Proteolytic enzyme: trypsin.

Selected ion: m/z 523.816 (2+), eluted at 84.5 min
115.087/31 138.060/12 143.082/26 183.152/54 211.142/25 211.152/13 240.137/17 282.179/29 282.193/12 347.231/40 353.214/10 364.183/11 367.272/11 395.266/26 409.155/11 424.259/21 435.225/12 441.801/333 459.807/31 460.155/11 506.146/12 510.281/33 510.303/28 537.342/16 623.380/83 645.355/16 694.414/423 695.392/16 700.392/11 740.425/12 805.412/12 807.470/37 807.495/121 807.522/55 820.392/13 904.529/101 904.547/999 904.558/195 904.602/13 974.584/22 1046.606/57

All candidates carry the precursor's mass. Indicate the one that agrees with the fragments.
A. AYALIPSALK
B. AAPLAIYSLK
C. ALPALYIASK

Choose B, AAPLAIYSLK.

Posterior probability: 99%
Fragment matches:
ion	m/z
a2	115.087
b2	143.082
b3	240.137
y3	347.231
b4	353.214
int(PLAI)	395.266
b5	424.259
int(AIYS)	435.225
b6	537.342
y5	623.380
y6	694.414
b7	700.392
y7	807.495
y8	904.547